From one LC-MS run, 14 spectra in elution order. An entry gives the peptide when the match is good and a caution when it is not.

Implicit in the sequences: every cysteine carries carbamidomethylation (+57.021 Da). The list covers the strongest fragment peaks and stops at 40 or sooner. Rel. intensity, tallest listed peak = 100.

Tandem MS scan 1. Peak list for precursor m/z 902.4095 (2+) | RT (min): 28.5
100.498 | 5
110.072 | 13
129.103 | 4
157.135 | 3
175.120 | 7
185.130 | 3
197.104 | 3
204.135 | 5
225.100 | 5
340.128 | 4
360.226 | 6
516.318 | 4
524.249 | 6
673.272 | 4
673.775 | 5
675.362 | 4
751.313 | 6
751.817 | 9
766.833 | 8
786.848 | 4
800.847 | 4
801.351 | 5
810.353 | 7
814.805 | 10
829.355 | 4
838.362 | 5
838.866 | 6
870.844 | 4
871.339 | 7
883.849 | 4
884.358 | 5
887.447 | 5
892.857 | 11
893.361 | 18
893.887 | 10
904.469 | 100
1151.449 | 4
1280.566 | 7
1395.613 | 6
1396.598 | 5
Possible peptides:
  ALSHDGTCTGEHGVGVGK with a sodium ion in place of a proton (+21.982 Da) (unlocalised) - strong
Protein match: D-lactate dehydrogenase (cytochrome) (DLD1, A0A1D8PGR9); Species: Candida albicans
Assigned peaks:
100.498 | 5 unknown
110.072 | 13 H immonium
129.103 | 4 y1-H2O
157.135 | 3 a2
175.120 | 7 unknown
185.130 | 3 b2
197.104 | 3 unknown
204.135 | 5 y2
225.100 | 5 unknown
340.128 | 4 internal SHD
360.226 | 6 y4
516.318 | 4 y6
524.249 | 6 b5
673.272 | 4 b13++
673.775 | 5 b13++ isotope
675.362 | 4 unknown
751.313 | 6 b15++
751.817 | 9 b15++ isotope
766.833 | 8 y15++
786.848 | 4 unknown
800.847 | 4 b16++
801.351 | 5 y16-H2O++
810.353 | 7 y16++
814.805 | 10 unknown
829.355 | 4 b17++
838.362 | 5 unknown
838.866 | 6 unknown
870.844 | 4 unknown
871.339 | 7 unknown
883.849 | 4 unknown
884.358 | 5 unknown
887.447 | 5 unknown
892.857 | 11 unknown
893.361 | 18 unknown
893.887 | 10 precursor-NH3++
904.469 | 100 unknown
1151.449 | 4 b11
1280.566 | 7 y13
1395.613 | 6 y14
1396.598 | 5 unknown

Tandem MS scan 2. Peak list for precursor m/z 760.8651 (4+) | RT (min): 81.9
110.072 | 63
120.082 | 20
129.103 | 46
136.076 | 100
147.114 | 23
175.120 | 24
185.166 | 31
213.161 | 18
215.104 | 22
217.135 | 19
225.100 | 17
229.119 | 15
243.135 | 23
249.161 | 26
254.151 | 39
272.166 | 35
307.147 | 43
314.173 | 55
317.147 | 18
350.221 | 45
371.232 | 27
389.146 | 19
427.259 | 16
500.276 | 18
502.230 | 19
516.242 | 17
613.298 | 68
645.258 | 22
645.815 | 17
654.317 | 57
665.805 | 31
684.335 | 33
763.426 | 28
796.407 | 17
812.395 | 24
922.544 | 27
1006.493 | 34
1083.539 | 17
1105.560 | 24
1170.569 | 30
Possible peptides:
  LKEPQGVGLPPDGYDPGEN(deam)TYQAPPEDR - weak
  LKEPQGVGLPPDGYDPGENTYQAPPEDR via the M+1 peak - very weak
The extra dalton could be deamidation or an isotope peak.
Protein match: Aconitate hydratase, mitochondrial (ACO1, P82611); Species: Candida albicans
Assigned peaks for the first candidate:
110.072 | 63 unknown
120.082 | 20 unknown
129.103 | 46 unknown
136.076 | 100 Y immonium
147.114 | 23 unknown
175.120 | 24 y1
185.166 | 31 unknown
213.161 | 18 unknown
215.104 | 22 unknown
217.135 | 19 unknown
225.100 | 17 unknown
229.119 | 15 unknown
243.135 | 23 unknown
249.161 | 26 unknown
254.151 | 39 unknown
272.166 | 35 unknown
307.147 | 43 unknown
314.173 | 55 unknown
317.147 | 18 unknown
350.221 | 45 unknown
371.232 | 27 b3
389.146 | 19 unknown
427.259 | 16 unknown
500.276 | 18 unknown
502.230 | 19 unknown
516.242 | 17 y4
613.298 | 68 y5
645.258 | 22 internal PPDGYD
645.815 | 17 unknown
654.317 | 57 unknown
665.805 | 31 unknown
684.335 | 33 y6
763.426 | 28 unknown
796.407 | 17 unknown
812.395 | 24 y7
922.544 | 27 b9
1006.493 | 34 unknown
1083.539 | 17 unknown
1105.560 | 24 unknown
1170.569 | 30 unknown

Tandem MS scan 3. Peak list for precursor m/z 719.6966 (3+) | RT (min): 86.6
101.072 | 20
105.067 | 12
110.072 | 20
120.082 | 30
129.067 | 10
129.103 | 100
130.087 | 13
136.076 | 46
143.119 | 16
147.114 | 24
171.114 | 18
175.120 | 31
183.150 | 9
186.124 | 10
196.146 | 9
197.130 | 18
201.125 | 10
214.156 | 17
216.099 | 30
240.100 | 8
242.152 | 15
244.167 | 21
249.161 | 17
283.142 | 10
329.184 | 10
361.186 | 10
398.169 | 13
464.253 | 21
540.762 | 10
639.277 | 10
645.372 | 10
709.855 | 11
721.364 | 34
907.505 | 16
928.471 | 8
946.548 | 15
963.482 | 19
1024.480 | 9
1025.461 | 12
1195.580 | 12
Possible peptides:
  DGKPVSPFHDIPLYANEEK via the M+1 peak - weak
Assigned peaks:
101.072 | 20 unknown
105.067 | 12 unknown
110.072 | 20 H immonium
120.082 | 30 F immonium
129.067 | 10 unknown
129.103 | 100 y1-H2O
130.087 | 13 y1-NH3
136.076 | 46 Y immonium
143.119 | 16 unknown
147.114 | 24 y1
171.114 | 18 unknown
175.120 | 31 unknown
183.150 | 9 unknown
186.124 | 10 unknown
196.146 | 9 unknown
197.130 | 18 unknown
201.125 | 10 unknown
214.156 | 17 unknown
216.099 | 30 unknown
240.100 | 8 unknown
242.152 | 15 unknown
244.167 | 21 unknown
249.161 | 17 unknown
283.142 | 10 b3-H2O
329.184 | 10 unknown
361.186 | 10 unknown
398.169 | 13 unknown
464.253 | 21 unknown
540.762 | 10 b10++
639.277 | 10 unknown
645.372 | 10 unknown
709.855 | 11 unknown
721.364 | 34 unknown
907.505 | 16 unknown
928.471 | 8 y16++
946.548 | 15 unknown
963.482 | 19 y8
1024.480 | 9 unknown
1025.461 | 12 unknown
1195.580 | 12 unknown

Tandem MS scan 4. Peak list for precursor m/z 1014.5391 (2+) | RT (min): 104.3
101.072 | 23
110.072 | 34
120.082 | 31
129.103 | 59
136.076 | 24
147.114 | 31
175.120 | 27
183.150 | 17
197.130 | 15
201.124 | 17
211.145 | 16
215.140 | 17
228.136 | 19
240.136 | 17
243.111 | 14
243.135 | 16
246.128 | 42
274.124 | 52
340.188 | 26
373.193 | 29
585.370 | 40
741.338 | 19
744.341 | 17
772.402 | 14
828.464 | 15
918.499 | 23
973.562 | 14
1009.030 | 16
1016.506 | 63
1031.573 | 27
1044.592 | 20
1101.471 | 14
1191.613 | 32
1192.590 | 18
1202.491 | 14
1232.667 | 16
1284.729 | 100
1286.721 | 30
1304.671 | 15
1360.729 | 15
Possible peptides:
  CLVQNEPGVLSGVSGTLAAR - strong
Protein match: Acetolactate synthase regulatory subunit (ILV6, A0A1D8PLB7); Species: Candida albicans
Assigned peaks:
101.072 | 23 Q immonium
110.072 | 34 unknown
120.082 | 31 unknown
129.103 | 59 unknown
136.076 | 24 unknown
147.114 | 31 unknown
175.120 | 27 y1
183.150 | 17 unknown
197.130 | 15 unknown
201.124 | 17 unknown
211.145 | 16 unknown
215.140 | 17 unknown
228.136 | 19 unknown
240.136 | 17 unknown
243.111 | 14 unknown
243.135 | 16 unknown
246.128 | 42 a2
274.124 | 52 b2
340.188 | 26 unknown
373.193 | 29 b3
585.370 | 40 unknown
741.338 | 19 unknown
744.341 | 17 b6
772.402 | 14 unknown
828.464 | 15 unknown
918.499 | 23 y10
973.562 | 14 unknown
1009.030 | 16 unknown
1016.506 | 63 unknown
1031.573 | 27 y11
1044.592 | 20 unknown
1101.471 | 14 unknown
1191.613 | 32 unknown
1192.590 | 18 unknown
1202.491 | 14 unknown
1232.667 | 16 unknown
1284.729 | 100 y14
1286.721 | 30 unknown
1304.671 | 15 unknown
1360.729 | 15 unknown

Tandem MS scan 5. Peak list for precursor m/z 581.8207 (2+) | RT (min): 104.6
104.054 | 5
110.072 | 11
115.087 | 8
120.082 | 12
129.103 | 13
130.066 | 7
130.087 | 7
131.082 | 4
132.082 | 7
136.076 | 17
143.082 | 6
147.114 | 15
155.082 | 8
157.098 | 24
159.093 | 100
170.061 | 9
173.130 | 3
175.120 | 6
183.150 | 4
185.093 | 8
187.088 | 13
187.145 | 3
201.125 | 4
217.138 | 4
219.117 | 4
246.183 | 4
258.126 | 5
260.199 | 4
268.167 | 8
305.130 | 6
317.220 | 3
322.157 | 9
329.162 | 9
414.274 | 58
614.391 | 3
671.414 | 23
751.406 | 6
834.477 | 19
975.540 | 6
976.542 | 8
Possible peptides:
  AAWYGSIPGLK - very strong
Protein match: Pyruvate dehydrogenase E1 component subunit beta (PDB1, Q5A5V6); Species: Candida albicans
Assigned peaks:
104.054 | 5 unknown
110.072 | 11 unknown
115.087 | 8 a2
120.082 | 12 unknown
129.103 | 13 y1-H2O
130.066 | 7 unknown
130.087 | 7 y1-NH3
131.082 | 4 unknown
132.082 | 7 unknown
136.076 | 17 Y immonium
143.082 | 6 b2
147.114 | 15 y1
155.082 | 8 internal PG
157.098 | 24 unknown
159.093 | 100 W immonium
170.061 | 9 unknown
173.130 | 3 internal SI-CO
175.120 | 6 unknown
183.150 | 4 unknown
185.093 | 8 unknown
187.088 | 13 unknown
187.145 | 3 unknown
201.125 | 4 internal SI
217.138 | 4 unknown
219.117 | 4 unknown
246.183 | 4 unknown
258.126 | 5 internal AW
260.199 | 4 y2
268.167 | 8 internal IPG
305.130 | 6 unknown
317.220 | 3 y3
322.157 | 9 unknown
329.162 | 9 b3
414.274 | 58 y4
614.391 | 3 y6
671.414 | 23 y7
751.406 | 6 unknown
834.477 | 19 y8
975.540 | 6 unknown
976.542 | 8 unknown

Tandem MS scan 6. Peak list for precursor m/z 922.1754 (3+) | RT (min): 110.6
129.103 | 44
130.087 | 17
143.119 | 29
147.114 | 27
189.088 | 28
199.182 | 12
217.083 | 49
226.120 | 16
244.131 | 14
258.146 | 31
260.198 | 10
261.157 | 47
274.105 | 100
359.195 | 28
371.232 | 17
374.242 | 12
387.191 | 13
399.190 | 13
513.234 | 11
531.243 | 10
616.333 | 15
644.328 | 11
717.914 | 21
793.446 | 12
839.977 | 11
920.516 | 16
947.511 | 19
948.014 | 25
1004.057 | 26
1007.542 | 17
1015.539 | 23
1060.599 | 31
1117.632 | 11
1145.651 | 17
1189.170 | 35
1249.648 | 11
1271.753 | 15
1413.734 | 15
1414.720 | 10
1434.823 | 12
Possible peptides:
  SEGISGIIITDKDYPVRPAYTLINK via the M+1 peak - very strong
Protein match: Synaptobrevin homolog YKT6 (YKT6, Q5AI79); Species: Candida albicans
Assigned peaks:
129.103 | 44 y1-H2O
130.087 | 17 y1-NH3
143.119 | 29 unknown
147.114 | 27 y1
189.088 | 28 a2
199.182 | 12 unknown
217.083 | 49 b2
226.120 | 16 unknown
244.131 | 14 y2-NH3
258.146 | 31 internal GIS
260.198 | 10 unknown
261.157 | 47 y2
274.105 | 100 b3
359.195 | 28 a4
371.232 | 17 internal ISGI
374.242 | 12 y3
387.191 | 13 b4
399.190 | 13 unknown
513.234 | 11 b6-H2O
531.243 | 10 b6
616.333 | 15 a7
644.328 | 11 b7
717.914 | 21 y12++
793.446 | 12 unknown
839.977 | 11 unknown
920.516 | 16 unknown
947.511 | 19 y16++
948.014 | 25 y16++ isotope
1004.057 | 26 y17++
1007.542 | 17 unknown
1015.539 | 23 unknown
1060.599 | 31 y18++
1117.632 | 11 unknown
1145.651 | 17 y20++
1189.170 | 35 y21++
1249.648 | 11 unknown
1271.753 | 15 y11
1413.734 | 15 unknown
1414.720 | 10 unknown
1434.823 | 12 y12

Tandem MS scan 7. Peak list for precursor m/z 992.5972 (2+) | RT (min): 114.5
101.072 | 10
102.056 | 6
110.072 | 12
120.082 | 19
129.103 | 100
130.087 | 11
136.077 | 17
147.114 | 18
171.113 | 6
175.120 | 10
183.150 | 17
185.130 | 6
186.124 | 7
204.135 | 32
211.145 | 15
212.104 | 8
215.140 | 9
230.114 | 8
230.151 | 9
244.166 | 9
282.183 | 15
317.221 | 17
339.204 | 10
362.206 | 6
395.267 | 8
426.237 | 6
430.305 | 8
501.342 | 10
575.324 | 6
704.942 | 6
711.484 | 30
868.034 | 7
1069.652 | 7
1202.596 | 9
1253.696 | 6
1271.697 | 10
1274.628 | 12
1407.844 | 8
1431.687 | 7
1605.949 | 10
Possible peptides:
  FTKPTPIQSASIPIALLGK via the M+2 peak - very strong
Protein match: ATP-dependent RNA helicase DRS1 (DRS1, Q5ACK7); Species: Candida albicans
Assigned peaks:
101.072 | 10 Q immonium
102.056 | 6 unknown
110.072 | 12 unknown
120.082 | 19 F immonium
129.103 | 100 y1-H2O
130.087 | 11 y1-NH3
136.077 | 17 unknown
147.114 | 18 y1
171.113 | 6 unknown
175.120 | 10 unknown
183.150 | 17 unknown
185.130 | 6 unknown
186.124 | 7 y2-H2O
204.135 | 32 y2
211.145 | 15 unknown
212.104 | 8 unknown
215.140 | 9 unknown
230.114 | 8 unknown
230.151 | 9 unknown
244.166 | 9 unknown
282.183 | 15 internal PIA
317.221 | 17 y3
339.204 | 10 internal PIQ
362.206 | 6 unknown
395.267 | 8 internal IPIA
426.237 | 6 internal PIQS
430.305 | 8 y4
501.342 | 10 y5
575.324 | 6 b5
704.942 | 6 unknown
711.484 | 30 y7
868.034 | 7 unknown
1069.652 | 7 y11
1202.596 | 9 unknown
1253.696 | 6 b12-H2O
1271.697 | 10 b12
1274.628 | 12 unknown
1407.844 | 8 y14
1431.687 | 7 unknown
1605.949 | 10 y16

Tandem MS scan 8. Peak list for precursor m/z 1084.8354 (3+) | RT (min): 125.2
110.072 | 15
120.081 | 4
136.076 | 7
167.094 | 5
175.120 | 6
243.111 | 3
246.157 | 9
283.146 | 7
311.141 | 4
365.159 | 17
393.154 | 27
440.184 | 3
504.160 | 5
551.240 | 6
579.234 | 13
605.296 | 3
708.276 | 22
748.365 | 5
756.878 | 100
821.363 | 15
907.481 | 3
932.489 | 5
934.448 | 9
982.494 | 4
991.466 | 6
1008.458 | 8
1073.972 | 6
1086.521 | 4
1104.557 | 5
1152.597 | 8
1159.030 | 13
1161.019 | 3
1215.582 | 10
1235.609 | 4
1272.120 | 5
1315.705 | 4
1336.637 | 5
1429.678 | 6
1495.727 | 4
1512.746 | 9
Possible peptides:
  GE(me)GHWEILGIMPCMDPPRDDTAATVNEAR - very weak
Assigned peaks:
110.072 | 15 H immonium
120.081 | 4 unknown
136.076 | 7 unknown
167.094 | 5 unknown
175.120 | 6 y1
243.111 | 3 unknown
246.157 | 9 y2
283.146 | 7 unknown
311.141 | 4 unknown
365.159 | 17 unknown
393.154 | 27 unknown
440.184 | 3 unknown
504.160 | 5 internal PCMD
551.240 | 6 unknown
579.234 | 13 unknown
605.296 | 3 unknown
708.276 | 22 unknown
748.365 | 5 y14-NH3++
756.878 | 100 y14++
821.363 | 15 unknown
907.481 | 3 unknown
932.489 | 5 y9
934.448 | 9 unknown
982.494 | 4 unknown
991.466 | 6 unknown
1008.458 | 8 y18++
1073.972 | 6 y19++
1086.521 | 4 unknown
1104.557 | 5 unknown
1152.597 | 8 unknown
1159.030 | 13 y21++
1161.019 | 3 b20++
1215.582 | 10 y22++
1235.609 | 4 unknown
1272.120 | 5 y23++
1315.705 | 4 unknown
1336.637 | 5 y24++
1429.678 | 6 y25++
1495.727 | 4 y14-NH3
1512.746 | 9 y14

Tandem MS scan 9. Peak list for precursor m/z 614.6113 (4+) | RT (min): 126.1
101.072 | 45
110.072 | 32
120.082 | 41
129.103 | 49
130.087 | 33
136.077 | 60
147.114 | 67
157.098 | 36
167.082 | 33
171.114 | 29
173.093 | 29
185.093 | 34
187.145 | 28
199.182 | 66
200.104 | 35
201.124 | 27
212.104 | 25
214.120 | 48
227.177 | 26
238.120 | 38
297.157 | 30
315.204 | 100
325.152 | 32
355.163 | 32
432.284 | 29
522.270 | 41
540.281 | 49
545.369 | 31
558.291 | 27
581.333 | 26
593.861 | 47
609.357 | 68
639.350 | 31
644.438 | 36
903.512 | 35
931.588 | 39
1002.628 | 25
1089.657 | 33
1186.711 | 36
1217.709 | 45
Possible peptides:
  LLGDVTIAQGGVLPNIHQSLLPAK via the M+1 peak - weak
Assigned peaks:
101.072 | 45 Q immonium
110.072 | 32 H immonium
120.082 | 41 unknown
129.103 | 49 y1-H2O
130.087 | 33 y1-NH3
136.077 | 60 unknown
147.114 | 67 y1
157.098 | 36 unknown
167.082 | 33 unknown
171.114 | 29 unknown
173.093 | 29 unknown
185.093 | 34 unknown
187.145 | 28 unknown
199.182 | 66 a2
200.104 | 35 unknown
201.124 | 27 y2-NH3
212.104 | 25 unknown
214.120 | 48 internal GGV
227.177 | 26 b2
238.120 | 38 unknown
297.157 | 30 unknown
315.204 | 100 y3
325.152 | 32 unknown
355.163 | 32 unknown
432.284 | 29 unknown
522.270 | 41 unknown
540.281 | 49 unknown
545.369 | 31 unknown
558.291 | 27 unknown
581.333 | 26 b6-H2O
593.861 | 47 unknown
609.357 | 68 y11++
639.350 | 31 unknown
644.438 | 36 unknown
903.512 | 35 unknown
931.588 | 39 unknown
1002.628 | 25 unknown
1089.657 | 33 unknown
1186.711 | 36 unknown
1217.709 | 45 y11

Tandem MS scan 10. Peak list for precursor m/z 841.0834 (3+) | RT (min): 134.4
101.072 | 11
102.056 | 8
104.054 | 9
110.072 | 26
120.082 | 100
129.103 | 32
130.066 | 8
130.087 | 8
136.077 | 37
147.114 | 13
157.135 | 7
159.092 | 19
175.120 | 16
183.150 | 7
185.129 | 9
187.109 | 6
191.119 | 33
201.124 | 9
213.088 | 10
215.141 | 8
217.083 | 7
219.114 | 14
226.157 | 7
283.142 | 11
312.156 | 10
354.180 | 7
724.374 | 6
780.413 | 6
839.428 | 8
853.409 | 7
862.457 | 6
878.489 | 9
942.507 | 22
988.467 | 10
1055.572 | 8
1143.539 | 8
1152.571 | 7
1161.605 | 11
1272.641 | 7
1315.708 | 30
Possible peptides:
  AFDTSDEPDVKPYLPEEILWR via the M+1 peak - moderate
Assigned peaks:
101.072 | 11 unknown
102.056 | 8 E immonium
104.054 | 9 unknown
110.072 | 26 unknown
120.082 | 100 F immonium
129.103 | 32 unknown
130.066 | 8 unknown
130.087 | 8 unknown
136.077 | 37 Y immonium
147.114 | 13 unknown
157.135 | 7 unknown
159.092 | 19 W immonium
175.120 | 16 y1
183.150 | 7 unknown
185.129 | 9 unknown
187.109 | 6 unknown
191.119 | 33 a2
201.124 | 9 unknown
213.088 | 10 internal PD
215.141 | 8 unknown
217.083 | 7 internal DT
219.114 | 14 b2
226.157 | 7 internal KP
283.142 | 11 unknown
312.156 | 10 internal PDV
354.180 | 7 unknown
724.374 | 6 unknown
780.413 | 6 unknown
839.428 | 8 unknown
853.409 | 7 unknown
862.457 | 6 unknown
878.489 | 9 unknown
942.507 | 22 y7
988.467 | 10 unknown
1055.572 | 8 y8
1143.539 | 8 unknown
1152.571 | 7 unknown
1161.605 | 11 unknown
1272.641 | 7 unknown
1315.708 | 30 y10

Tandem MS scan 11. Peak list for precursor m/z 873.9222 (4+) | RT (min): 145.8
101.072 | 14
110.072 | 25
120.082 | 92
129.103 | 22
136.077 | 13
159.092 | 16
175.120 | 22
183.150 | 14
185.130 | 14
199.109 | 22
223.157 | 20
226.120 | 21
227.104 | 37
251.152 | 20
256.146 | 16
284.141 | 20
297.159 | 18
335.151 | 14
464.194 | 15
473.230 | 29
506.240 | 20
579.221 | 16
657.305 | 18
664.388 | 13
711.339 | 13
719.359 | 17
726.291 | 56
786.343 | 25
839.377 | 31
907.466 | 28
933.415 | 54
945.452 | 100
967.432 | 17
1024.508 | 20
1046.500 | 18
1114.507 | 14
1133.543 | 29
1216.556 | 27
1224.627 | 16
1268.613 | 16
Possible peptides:
  HINSVLAGDPEIGDRLPFDTETFQIFDECR via the M+1 peak - strong
Protein match: Fimbrin (SAC6, A0A1D8PPY8); Species: Candida albicans
Assigned peaks:
101.072 | 14 Q immonium
110.072 | 25 H immonium
120.082 | 92 F immonium
129.103 | 22 unknown
136.077 | 13 unknown
159.092 | 16 unknown
175.120 | 22 y1
183.150 | 14 unknown
185.130 | 14 internal LA
199.109 | 22 internal PE-CO
223.157 | 20 a2
226.120 | 21 unknown
227.104 | 37 internal PE
251.152 | 20 b2
256.146 | 16 unknown
284.141 | 20 unknown
297.159 | 18 unknown
335.151 | 14 y2
464.194 | 15 y3
473.230 | 29 unknown
506.240 | 20 unknown
579.221 | 16 y4
657.305 | 18 unknown
664.388 | 13 b6
711.339 | 13 unknown
719.359 | 17 unknown
726.291 | 56 y5
786.343 | 25 unknown
839.377 | 31 y6
907.466 | 28 b9
933.415 | 54 unknown
945.452 | 100 unknown
967.432 | 17 y7
1024.508 | 20 unknown
1046.500 | 18 unknown
1114.507 | 14 y8
1133.543 | 29 unknown
1216.556 | 27 unknown
1224.627 | 16 unknown
1268.613 | 16 unknown

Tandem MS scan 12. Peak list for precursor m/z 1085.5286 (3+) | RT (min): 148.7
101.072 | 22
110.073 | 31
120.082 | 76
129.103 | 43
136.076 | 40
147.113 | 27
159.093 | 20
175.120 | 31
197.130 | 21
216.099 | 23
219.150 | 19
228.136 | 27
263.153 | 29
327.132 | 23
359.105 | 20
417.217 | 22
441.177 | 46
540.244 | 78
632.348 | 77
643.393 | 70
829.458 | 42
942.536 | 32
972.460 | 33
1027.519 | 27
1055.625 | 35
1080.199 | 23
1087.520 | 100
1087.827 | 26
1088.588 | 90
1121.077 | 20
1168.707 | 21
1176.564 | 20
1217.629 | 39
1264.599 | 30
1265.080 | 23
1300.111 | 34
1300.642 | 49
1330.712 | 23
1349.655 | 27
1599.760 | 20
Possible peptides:
  QSGANVVACQWGFDDEANHLLLAN(deam)GLNAIR - strong
Protein match: T-complex protein 1 subunit epsilon (CCT5, Q59Z12); Species: Candida albicans
Assigned peaks:
101.072 | 22 a1
110.073 | 31 H immonium
120.082 | 76 F immonium
129.103 | 43 unknown
136.076 | 40 unknown
147.113 | 27 unknown
159.093 | 20 W immonium
175.120 | 31 y1
197.130 | 21 unknown
216.099 | 23 b2
219.150 | 19 unknown
228.136 | 27 internal LN
263.153 | 29 unknown
327.132 | 23 b4-NH3
359.105 | 20 unknown
417.217 | 22 unknown
441.177 | 46 b5-NH3
540.244 | 78 b6-NH3
632.348 | 77 unknown
643.393 | 70 y6
829.458 | 42 y8
942.536 | 32 y9
972.460 | 33 unknown
1027.519 | 27 y19++
1055.625 | 35 y10
1080.199 | 23 unknown
1087.520 | 100 unknown
1087.827 | 26 unknown
1088.588 | 90 unknown
1121.077 | 20 unknown
1168.707 | 21 y11
1176.564 | 20 unknown
1217.629 | 39 unknown
1264.599 | 30 y22++
1265.080 | 23 unknown
1300.111 | 34 y23++
1300.642 | 49 unknown
1330.712 | 23 unknown
1349.655 | 27 y24++
1599.760 | 20 unknown

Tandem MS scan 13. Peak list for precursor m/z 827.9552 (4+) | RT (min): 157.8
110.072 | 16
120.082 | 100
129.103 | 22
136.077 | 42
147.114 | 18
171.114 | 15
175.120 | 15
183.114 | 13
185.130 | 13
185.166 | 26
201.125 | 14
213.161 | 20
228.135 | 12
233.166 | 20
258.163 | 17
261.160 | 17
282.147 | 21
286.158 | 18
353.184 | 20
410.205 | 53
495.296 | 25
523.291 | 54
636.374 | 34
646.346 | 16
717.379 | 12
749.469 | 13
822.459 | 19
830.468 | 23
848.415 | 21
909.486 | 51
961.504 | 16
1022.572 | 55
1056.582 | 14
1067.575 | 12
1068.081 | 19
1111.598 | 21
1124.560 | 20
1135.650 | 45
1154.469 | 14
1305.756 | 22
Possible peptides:
  VLLAVDNTFLSPYLSNPLTHGADVVVHSVTK via the M+2 peak - weak
Assigned peaks:
110.072 | 16 H immonium
120.082 | 100 F immonium
129.103 | 22 y1-H2O
136.077 | 42 Y immonium
147.114 | 18 y1
171.114 | 15 unknown
175.120 | 15 unknown
183.114 | 13 unknown
185.130 | 13 unknown
185.166 | 26 a2
201.125 | 14 unknown
213.161 | 20 b2
228.135 | 12 unknown
233.166 | 20 unknown
258.163 | 17 unknown
261.160 | 17 unknown
282.147 | 21 unknown
286.158 | 18 unknown
353.184 | 20 unknown
410.205 | 53 unknown
495.296 | 25 unknown
523.291 | 54 unknown
636.374 | 34 unknown
646.346 | 16 unknown
717.379 | 12 unknown
749.469 | 13 unknown
822.459 | 19 unknown
830.468 | 23 unknown
848.415 | 21 unknown
909.486 | 51 unknown
961.504 | 16 unknown
1022.572 | 55 unknown
1056.582 | 14 unknown
1067.575 | 12 y20++
1068.081 | 19 y20++ isotope
1111.598 | 21 unknown
1124.560 | 20 unknown
1135.650 | 45 unknown
1154.469 | 14 unknown
1305.756 | 22 unknown

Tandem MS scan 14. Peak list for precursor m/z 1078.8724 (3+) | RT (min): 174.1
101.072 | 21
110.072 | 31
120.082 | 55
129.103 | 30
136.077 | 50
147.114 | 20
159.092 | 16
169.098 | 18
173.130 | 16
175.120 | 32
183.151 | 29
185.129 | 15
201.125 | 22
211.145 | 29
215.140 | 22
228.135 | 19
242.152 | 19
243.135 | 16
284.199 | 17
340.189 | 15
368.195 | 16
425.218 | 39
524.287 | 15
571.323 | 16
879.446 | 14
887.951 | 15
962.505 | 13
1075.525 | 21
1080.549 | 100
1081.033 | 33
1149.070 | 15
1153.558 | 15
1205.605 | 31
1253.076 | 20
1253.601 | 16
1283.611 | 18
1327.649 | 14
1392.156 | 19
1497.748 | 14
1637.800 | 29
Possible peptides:
  AGLPLEDLEFVQ(deam)FHPSGIYGSGCLITEGAR - strong
Protein match: Succinate dehydrogenase [ubiquinone] flavoprotein subunit, mitochondrial (SDH12, Q5A1E8); Species: Candida albicans
Assigned peaks:
101.072 | 21 a2
110.072 | 31 H immonium
120.082 | 55 F immonium
129.103 | 30 unknown
136.077 | 50 Y immonium
147.114 | 20 unknown
159.092 | 16 unknown
169.098 | 18 unknown
173.130 | 16 unknown
175.120 | 32 y1
183.151 | 29 unknown
185.129 | 15 unknown
201.125 | 22 unknown
211.145 | 29 unknown
215.140 | 22 unknown
228.135 | 19 unknown
242.152 | 19 b3
243.135 | 16 unknown
284.199 | 17 unknown
340.189 | 15 internal PLE
368.195 | 16 unknown
425.218 | 39 unknown
524.287 | 15 unknown
571.323 | 16 unknown
879.446 | 14 unknown
887.951 | 15 y17++
962.505 | 13 unknown
1075.525 | 21 y20++
1080.549 | 100 unknown
1081.033 | 33 unknown
1149.070 | 15 y21++
1153.558 | 15 unknown
1205.605 | 31 unknown
1253.076 | 20 unknown
1253.601 | 16 unknown
1283.611 | 18 y12
1327.649 | 14 y24++
1392.156 | 19 y25++
1497.748 | 14 unknown
1637.800 | 29 y16

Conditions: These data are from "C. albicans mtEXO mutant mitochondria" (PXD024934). The sample originates from Candida albicans. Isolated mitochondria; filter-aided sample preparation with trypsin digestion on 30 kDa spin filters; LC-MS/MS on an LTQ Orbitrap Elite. Sample conditions: material: isolated mitochondria; extract: FASP trypsin digest. The digest was prepared with trypsin. Instrument: LTQ Orbitrap Elite, HCD.